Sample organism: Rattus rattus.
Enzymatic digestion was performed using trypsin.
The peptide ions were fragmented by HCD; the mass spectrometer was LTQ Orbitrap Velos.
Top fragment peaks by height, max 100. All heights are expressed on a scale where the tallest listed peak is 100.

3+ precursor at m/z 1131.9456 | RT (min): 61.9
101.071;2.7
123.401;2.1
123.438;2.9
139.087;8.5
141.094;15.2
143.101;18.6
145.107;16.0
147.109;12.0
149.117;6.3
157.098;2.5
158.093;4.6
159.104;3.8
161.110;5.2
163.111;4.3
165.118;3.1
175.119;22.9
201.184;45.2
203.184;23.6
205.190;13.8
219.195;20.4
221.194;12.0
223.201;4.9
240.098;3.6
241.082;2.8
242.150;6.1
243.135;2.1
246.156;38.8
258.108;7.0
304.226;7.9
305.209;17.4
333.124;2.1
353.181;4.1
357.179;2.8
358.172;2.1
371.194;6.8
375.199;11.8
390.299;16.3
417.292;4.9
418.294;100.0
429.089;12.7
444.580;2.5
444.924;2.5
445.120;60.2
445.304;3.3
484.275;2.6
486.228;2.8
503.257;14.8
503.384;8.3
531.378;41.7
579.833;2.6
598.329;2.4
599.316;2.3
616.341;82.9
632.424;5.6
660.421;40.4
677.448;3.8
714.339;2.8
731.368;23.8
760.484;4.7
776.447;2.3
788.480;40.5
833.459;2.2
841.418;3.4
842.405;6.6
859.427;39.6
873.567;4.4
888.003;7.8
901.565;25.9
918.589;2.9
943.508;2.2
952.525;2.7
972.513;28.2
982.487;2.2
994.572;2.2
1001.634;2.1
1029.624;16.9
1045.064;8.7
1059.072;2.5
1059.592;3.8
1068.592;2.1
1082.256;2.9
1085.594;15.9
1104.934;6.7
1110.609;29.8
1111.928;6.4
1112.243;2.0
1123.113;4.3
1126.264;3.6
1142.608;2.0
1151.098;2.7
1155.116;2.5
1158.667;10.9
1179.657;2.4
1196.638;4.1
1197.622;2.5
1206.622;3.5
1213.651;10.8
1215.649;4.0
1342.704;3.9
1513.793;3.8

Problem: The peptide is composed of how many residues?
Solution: 23 residues.

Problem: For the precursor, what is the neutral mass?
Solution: By the relation M = (m/z − 1.00728) × 3, M is 3392.815 Da.

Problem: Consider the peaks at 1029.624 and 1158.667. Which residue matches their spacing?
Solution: Here the gap is 129.043, a match for glutamate (E) with its residue mass of 129.043.

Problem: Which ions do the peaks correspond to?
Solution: y1 +R 175.12, y2 +A 246.16, y3 +E 375.20, y4 +Q 503.26, y5 +L 616.34, y6 +D 731.37, y7 +Q 859.43, y8 +I 972.51, y9 +L 1085.59, y10 +Q 1213.65, y11 +E 1342.70, y12^2 +K(+304.21) 888.00, y13^2 +E 952.53, y15^2 +GQ 1045.06, b1 +(+304.21)-L 418.29, b2 +L 531.38, b3 +E 660.42, b4 +Q 788.48, b5 +L 901.57, b6 +Q 1029.62, b7 +E 1158.67, b14^2 1155.12, y1-17 158.09, y3-17 358.17, y4-17 486.23, y5-18 598.33, y5-17 599.32, y6-17 714.34, y7-18 841.42, y7-17 842.41, y10-17 1196.64, a1 390.30, a2 503.38, a3 632.42, a4 760.48, a5 873.57, a6 1001.63, p-64^3 1110.61, p-17^3 1126.26, EQ-18 internal 240.10, QL internal 242.15, LE internal 243.14, EQ internal 258.11, M(+15.99)GQ internal 333.12, LEQ-18 internal 353.18, IQD internal 357.18, LEQ internal 371.19, LEQL internal 484.28, imm. Q 101.07, whole tag 305.21, y10-17 isotope 1197.62

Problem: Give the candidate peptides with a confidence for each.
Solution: (+304.21)-LLEQLQEM(+15.99)GQEK(+304.21)EQLIQDLQEAR
Confidence in the match: near certain, 99%

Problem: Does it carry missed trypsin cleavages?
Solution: Cleavage was missed after K12, for a total of 1.

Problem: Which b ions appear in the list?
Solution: b1, b2, b3, b4, b5, b6, b7 and b14.